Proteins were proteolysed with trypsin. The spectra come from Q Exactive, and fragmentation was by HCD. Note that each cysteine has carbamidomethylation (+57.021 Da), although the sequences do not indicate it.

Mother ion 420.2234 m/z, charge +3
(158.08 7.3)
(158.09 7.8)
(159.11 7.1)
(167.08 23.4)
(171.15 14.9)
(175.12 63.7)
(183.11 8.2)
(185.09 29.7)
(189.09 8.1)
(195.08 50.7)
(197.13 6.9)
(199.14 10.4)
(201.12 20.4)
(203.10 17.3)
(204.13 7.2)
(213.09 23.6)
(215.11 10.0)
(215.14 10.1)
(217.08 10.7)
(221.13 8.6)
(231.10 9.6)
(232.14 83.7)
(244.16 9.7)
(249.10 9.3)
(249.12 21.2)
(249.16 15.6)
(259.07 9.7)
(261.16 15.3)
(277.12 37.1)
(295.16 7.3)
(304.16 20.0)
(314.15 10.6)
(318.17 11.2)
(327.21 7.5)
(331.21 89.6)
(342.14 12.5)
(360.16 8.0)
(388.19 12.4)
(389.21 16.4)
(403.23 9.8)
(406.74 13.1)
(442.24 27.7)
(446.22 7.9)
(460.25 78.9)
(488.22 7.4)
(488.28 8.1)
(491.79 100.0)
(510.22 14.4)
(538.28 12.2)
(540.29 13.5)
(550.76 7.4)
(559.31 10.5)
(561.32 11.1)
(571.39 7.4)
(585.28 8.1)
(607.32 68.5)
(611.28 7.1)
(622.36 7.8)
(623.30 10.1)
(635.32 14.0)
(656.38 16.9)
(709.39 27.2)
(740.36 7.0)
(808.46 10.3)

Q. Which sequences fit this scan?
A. EM(ox)GLRPAVVDR
Match probability: 99%

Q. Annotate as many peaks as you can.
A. 175.12 [y1] | 389.21 [y3] | 488.28 [y4] | 656.38 [y6] | 406.74 [y7 2+] | 491.79 [y9 2+] | 158.09 [y1-NH3] | 213.09 [b2-CH4SO] | 259.07 [b2-H2O] | 585.28 [b5-H2O]

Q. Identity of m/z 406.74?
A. The peak at m/z 406.74 comes from y7 2+, that is, the last 7 residues (RPAVVDR), charge 2+.

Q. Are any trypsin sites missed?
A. None.

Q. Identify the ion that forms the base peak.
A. The ion y9 2+ gives the peak at m/z 491.79; it corresponds to the last 9 residues (GLRPAVVDR), charge 2+.